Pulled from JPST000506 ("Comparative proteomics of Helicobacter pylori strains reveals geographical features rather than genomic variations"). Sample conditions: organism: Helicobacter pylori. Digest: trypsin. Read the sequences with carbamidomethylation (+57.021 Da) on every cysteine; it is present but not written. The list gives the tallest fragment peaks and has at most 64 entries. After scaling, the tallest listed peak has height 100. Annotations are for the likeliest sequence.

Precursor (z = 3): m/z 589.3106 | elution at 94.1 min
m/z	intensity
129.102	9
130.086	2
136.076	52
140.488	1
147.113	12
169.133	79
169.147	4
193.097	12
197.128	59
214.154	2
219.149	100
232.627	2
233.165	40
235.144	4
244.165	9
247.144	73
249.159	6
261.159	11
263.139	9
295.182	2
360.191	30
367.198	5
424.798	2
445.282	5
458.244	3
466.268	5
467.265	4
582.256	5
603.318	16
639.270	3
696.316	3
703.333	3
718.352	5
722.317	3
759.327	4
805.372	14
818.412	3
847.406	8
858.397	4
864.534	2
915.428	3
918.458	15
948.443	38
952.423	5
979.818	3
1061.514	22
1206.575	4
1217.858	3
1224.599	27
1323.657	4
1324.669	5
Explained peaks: 129.102 is y1-H2O; 130.086 is y1-NH3; 136.076 is immonium Y; 147.113 is y1; 169.133 is int VP-CO; 197.128 is int VP; 219.149 is a2; 235.144 is int VY-CO; 247.144 is b2; 263.139 is int VY; 360.191 is int PVY; 367.198 is y3; 466.268 is y4; 718.352 is y6; 948.443 is y8; 1206.575 is y10-H2O; 1224.599 is y10; 1323.657 is y11; 1324.669 is y11 13C
Rank 1: VFVPVYITEN(+0.98)HVGYK (99%)
Modifications: deamidation on N10; Formula: C85H124N18O23; Calculated monoisotopic mass: 1764.9087 Da; Mass error: +0.7 ppm; Share of listed intensity explained: 70%; Organism: Helicobacter pylori; Measured neutral mass: 1764.910 Da; Stretches of unproven order: V1-F2, V3-P4, Y6-I7, T8-E9, N10-H11, G13-Y14